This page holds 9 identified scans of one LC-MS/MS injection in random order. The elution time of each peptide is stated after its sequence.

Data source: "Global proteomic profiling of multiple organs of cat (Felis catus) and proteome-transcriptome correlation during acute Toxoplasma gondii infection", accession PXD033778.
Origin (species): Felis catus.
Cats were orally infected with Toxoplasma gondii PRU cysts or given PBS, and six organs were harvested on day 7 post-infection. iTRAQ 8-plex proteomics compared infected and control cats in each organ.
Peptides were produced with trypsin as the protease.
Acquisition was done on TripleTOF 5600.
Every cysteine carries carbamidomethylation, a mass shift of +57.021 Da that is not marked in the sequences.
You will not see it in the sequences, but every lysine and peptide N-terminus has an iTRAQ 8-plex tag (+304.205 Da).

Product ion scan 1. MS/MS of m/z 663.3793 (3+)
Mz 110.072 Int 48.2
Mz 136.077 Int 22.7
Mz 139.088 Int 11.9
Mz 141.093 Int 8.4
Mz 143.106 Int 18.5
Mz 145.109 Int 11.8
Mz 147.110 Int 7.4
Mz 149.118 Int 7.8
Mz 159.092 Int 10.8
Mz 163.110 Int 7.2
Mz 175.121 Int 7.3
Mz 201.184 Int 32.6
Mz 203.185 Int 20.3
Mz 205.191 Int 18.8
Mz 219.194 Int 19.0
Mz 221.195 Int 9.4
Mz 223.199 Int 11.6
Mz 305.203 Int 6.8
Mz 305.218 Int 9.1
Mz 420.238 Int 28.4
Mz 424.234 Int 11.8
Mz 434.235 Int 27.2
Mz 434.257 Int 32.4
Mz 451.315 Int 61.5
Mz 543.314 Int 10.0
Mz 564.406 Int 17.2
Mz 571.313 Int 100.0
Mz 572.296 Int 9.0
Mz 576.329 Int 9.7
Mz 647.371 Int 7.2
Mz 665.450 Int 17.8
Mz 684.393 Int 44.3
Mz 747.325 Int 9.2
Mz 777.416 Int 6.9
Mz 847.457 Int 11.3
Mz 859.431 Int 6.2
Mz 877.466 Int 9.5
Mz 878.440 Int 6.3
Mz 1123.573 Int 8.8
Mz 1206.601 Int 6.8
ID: EHLYFETVTIK, 99%
Interpreted peaks: 571.313 -> b2+, 451.315 -> y1+, 110.072 -> imm. H, 684.393 -> b3+, 434.257 -> b1+, 136.077 -> imm. Y, 665.450 -> y3+, 564.406 -> y2+, 424.234 -> b4++, 847.457 -> b4+, 543.314 -> a2+, 1123.573 -> b6+, 1206.601 -> b7-H2O+
tR = 29.4 min

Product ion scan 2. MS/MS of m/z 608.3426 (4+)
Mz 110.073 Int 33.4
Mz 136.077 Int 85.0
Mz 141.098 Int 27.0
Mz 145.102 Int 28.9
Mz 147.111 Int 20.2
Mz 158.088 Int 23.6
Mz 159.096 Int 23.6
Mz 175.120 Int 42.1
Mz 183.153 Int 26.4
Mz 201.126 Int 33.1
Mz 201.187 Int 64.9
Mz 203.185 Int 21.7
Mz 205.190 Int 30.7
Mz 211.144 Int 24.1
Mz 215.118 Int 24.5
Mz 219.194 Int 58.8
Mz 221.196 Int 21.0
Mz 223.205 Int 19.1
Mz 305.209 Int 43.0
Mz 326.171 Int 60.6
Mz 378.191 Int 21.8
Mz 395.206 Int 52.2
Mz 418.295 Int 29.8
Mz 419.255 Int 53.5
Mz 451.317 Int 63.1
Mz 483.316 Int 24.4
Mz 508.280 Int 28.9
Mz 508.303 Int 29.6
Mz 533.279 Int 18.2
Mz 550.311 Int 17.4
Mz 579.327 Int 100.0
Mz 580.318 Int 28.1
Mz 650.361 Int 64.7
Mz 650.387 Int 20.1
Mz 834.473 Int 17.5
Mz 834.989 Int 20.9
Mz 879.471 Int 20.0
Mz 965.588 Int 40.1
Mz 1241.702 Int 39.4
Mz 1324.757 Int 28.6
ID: NNKFETPLDLAALYGR, 99%
Interpreted peaks: 579.327 -> y5+, 136.077 -> imm. Y, 650.361 -> y6+, 326.171 -> int. PLD, 419.255 -> b1+, 395.206 -> y3+, 175.120 -> y1+, 965.588 -> b3+, 1241.702 -> b5+, 508.280 -> y4+, 1324.757 -> b6-H2O+, 215.118 -> y2-NH3+, 211.144 -> int. PL, 834.473 -> b9++
tR = 35.6 min

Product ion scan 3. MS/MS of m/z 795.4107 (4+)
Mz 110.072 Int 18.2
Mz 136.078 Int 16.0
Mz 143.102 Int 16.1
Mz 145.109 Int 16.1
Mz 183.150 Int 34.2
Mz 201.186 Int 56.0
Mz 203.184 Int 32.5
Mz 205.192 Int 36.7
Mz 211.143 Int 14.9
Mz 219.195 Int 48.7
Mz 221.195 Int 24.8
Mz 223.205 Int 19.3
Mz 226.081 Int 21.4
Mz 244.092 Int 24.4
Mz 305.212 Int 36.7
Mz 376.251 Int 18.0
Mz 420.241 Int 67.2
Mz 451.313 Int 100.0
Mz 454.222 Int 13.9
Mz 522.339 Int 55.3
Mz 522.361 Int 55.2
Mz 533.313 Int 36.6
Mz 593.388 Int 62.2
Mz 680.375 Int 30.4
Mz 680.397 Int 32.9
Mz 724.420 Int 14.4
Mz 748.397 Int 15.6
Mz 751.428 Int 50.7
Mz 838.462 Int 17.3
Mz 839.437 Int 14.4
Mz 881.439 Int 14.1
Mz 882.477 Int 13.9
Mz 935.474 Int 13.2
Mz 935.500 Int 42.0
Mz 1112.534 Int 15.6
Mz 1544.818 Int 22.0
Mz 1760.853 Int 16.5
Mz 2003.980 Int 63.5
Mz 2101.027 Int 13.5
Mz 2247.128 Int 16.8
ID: DIFAMDDKSENEPIENEAAK, 99%
Interpreted peaks: 451.313 -> y1+, 420.241 -> b1+, 2003.980 -> b12+, 593.388 -> y3+, 522.361 -> y2+, 751.428 -> b4+, 305.212 -> tag ion, 183.150 -> int. PI-CO, 680.397 -> b3+, 244.092 -> int. EN, 1544.818 -> b8+, 226.081 -> int. EN-H2O, 1112.534 -> b7+, 211.143 -> int. PI, 882.477 -> b5+, 2101.027 -> b13+
tR = 27.8 min

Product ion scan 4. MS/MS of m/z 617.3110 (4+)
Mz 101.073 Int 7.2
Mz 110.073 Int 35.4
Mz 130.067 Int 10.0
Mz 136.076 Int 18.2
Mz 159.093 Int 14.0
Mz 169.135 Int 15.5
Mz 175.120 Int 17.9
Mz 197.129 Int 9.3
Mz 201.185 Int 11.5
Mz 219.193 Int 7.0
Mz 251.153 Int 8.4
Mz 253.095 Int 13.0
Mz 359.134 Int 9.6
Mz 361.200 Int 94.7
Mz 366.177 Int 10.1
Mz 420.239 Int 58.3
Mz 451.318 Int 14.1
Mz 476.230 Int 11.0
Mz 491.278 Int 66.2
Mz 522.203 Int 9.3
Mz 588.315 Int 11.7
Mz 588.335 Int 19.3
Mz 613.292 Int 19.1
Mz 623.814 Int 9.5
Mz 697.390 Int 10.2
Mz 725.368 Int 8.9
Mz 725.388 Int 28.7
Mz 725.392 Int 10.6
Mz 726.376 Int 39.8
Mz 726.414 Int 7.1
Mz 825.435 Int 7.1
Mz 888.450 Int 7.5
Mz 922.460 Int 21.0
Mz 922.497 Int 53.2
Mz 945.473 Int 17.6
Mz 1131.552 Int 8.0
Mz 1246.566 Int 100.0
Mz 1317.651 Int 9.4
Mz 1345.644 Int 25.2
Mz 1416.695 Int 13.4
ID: DAPHYGWDVAQPVLHDWR, 99%
Interpreted peaks: 1246.566 -> b8+, 361.200 -> y2+, 491.278 -> b2+, 420.239 -> b1+, 922.497 -> y7+, 726.376 -> y5+, 110.073 -> imm. H, 725.388 -> b4+, 1345.644 -> b9+, 588.335 -> b3+, 613.292 -> y4+, 136.076 -> imm. Y, 175.120 -> y1+, 945.473 -> b6+, 169.135 -> int. PV-CO, 159.093 -> imm. W, 1416.695 -> b10+, 253.095 -> int. HD, 476.230 -> y3+, 697.390 -> a4+, 366.177 -> int. LHD, 359.134 -> int. GWD, 1317.651 -> y11-H2O+, 522.203 -> int. YGWD, 197.129 -> int. PV, 1131.552 -> b7+, 888.450 -> b5+, 101.073 -> imm. Q, 825.435 -> y6+
tR = 31.6 min

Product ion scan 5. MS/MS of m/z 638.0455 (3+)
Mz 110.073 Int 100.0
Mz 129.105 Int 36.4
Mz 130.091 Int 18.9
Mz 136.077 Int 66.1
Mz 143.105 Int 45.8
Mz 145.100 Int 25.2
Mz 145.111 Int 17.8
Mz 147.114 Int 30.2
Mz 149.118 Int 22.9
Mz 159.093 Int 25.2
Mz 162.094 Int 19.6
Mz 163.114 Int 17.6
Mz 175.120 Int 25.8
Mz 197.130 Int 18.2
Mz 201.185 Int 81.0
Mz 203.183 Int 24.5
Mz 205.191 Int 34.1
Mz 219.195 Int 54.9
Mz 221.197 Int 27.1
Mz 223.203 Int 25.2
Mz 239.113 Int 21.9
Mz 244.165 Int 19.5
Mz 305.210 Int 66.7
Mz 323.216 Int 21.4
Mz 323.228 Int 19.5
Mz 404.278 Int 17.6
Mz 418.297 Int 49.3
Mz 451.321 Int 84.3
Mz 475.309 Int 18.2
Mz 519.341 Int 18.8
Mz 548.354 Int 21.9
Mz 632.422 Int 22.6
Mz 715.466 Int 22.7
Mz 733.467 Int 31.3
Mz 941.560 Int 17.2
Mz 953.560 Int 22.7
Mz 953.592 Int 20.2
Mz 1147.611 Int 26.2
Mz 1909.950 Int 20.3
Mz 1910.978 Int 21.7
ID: ITLTHTLYDVK, 99%
Interpreted peaks: 110.073 -> imm. H, 451.321 -> y1+, 305.210 -> tag ion, 136.077 -> imm. Y, 418.297 -> b1+, 733.467 -> b4+, 953.560 -> b6-H2O+, 715.466 -> b4-H2O+, 632.422 -> b3+, 519.341 -> b2+, 941.560 -> y5+
tR = 28.9 min

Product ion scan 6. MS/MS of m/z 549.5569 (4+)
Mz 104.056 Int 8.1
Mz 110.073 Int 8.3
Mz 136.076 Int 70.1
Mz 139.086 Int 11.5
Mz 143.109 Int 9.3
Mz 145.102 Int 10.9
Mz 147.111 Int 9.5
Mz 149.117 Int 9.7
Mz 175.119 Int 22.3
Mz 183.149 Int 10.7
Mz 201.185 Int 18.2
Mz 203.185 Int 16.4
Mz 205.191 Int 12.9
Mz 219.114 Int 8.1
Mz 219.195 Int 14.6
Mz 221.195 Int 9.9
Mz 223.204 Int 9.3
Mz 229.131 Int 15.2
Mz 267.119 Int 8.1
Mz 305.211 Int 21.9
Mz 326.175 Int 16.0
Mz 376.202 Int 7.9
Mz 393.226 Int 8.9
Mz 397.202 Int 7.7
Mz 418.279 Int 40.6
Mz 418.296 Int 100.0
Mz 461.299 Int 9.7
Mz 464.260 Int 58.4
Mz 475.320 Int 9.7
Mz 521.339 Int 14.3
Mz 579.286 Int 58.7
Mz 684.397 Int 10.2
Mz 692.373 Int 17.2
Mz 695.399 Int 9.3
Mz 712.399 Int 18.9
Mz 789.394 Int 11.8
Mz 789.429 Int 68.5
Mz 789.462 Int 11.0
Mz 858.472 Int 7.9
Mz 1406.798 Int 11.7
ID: LMYFKDPLDAFAR, 99%
Interpreted peaks: 418.296 -> b1+, 136.076 -> imm. Y, 789.429 -> y7+, 579.286 -> y5+, 464.260 -> y4+, 175.119 -> y1+, 305.211 -> tag ion, 712.399 -> b3+, 692.373 -> y6+, 229.131 -> y2-NH3+, 521.339 -> a2+, 1406.798 -> b6+, 684.397 -> a3+, 695.399 -> int. FKD, 393.226 -> y3+, 219.114 -> int. AF, 376.202 -> y3-NH3+
tR = 40.4 min

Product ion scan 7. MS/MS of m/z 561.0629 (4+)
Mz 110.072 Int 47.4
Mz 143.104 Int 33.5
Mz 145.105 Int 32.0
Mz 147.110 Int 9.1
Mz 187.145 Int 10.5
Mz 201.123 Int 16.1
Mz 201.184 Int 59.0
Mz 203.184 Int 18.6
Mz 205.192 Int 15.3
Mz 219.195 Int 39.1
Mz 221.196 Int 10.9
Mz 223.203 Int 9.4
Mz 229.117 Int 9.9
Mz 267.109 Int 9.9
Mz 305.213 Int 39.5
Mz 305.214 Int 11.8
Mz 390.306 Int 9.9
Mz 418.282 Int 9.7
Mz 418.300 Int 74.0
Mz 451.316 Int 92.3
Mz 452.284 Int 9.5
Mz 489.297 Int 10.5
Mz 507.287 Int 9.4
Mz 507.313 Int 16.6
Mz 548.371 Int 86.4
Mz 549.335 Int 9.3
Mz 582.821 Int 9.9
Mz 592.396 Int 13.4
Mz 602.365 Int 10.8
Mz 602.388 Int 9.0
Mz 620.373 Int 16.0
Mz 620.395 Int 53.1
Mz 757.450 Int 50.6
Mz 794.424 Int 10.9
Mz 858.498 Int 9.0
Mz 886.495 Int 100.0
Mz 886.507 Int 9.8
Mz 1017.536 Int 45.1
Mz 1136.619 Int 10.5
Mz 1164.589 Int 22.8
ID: TTIHEMFLSTLDPK, 99%
Interpreted peaks: 886.495 -> b5+, 451.316 -> y1+, 548.371 -> y2+, 620.395 -> b3+, 757.450 -> b4+, 110.072 -> imm. H, 1017.536 -> b6+, 305.213 -> tag ion, 1164.589 -> b7+, 507.313 -> b2+, 201.123 -> int. LS, 592.396 -> a3+, 489.297 -> b2-H2O+, 229.117 -> int. LD, 267.109 -> int. HE, 602.388 -> b3-H2O+, 858.498 -> a5+
tR = 33.4 min

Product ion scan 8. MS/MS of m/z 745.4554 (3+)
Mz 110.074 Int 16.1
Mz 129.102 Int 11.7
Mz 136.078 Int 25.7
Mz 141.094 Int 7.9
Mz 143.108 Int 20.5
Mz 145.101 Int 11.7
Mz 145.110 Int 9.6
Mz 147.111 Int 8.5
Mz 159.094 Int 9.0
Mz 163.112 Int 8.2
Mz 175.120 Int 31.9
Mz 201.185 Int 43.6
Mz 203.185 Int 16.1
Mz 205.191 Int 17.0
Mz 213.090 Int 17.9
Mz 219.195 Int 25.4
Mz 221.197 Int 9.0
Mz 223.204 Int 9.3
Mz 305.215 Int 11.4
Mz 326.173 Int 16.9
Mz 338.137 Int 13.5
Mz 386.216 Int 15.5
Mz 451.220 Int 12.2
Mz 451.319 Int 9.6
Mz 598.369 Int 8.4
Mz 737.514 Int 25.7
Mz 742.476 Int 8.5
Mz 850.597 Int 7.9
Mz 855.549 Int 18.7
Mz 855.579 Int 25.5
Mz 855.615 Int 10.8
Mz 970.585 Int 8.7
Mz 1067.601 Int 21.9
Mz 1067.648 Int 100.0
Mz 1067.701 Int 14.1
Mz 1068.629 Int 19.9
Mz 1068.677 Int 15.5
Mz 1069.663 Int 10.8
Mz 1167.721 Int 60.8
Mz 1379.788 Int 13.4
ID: KLTTDPDLILEVLR, 99%
Interpreted peaks: 1067.648 -> y9+, 1167.721 -> b5+, 175.120 -> y1+, 737.514 -> b1+, 855.579 -> y7+, 326.173 -> int. PDL, 1379.788 -> b7+, 305.215 -> tag ion, 970.585 -> y8+, 742.476 -> y6+, 850.597 -> b2+
tR = 39.3 min

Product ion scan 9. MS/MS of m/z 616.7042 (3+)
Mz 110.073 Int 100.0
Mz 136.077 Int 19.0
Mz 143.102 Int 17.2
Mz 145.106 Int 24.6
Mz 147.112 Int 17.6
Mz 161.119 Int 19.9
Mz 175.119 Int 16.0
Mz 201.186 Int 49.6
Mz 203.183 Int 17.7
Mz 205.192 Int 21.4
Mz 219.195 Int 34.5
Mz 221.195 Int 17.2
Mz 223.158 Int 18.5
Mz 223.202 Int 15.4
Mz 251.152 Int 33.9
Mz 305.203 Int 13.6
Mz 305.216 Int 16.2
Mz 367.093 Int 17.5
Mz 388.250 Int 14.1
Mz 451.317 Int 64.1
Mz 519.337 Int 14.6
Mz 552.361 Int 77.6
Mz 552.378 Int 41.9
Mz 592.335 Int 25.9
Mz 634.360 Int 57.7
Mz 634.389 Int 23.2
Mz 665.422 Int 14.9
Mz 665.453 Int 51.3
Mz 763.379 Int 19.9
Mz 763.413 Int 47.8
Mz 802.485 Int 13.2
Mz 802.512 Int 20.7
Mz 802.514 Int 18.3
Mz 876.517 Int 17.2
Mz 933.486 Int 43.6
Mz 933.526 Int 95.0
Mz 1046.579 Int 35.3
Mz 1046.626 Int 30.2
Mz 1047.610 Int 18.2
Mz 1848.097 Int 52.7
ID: TLDELGIHLTK, 99%
Interpreted peaks: 110.073 -> imm. H, 933.526 -> b6+, 552.361 -> y2+, 451.317 -> y1+, 634.360 -> b3+, 1848.097 -> prec+, 665.453 -> y3+, 763.413 -> b4+, 592.335 -> b8++, 802.512 -> y4+, 519.337 -> b2+
tR = 31.2 min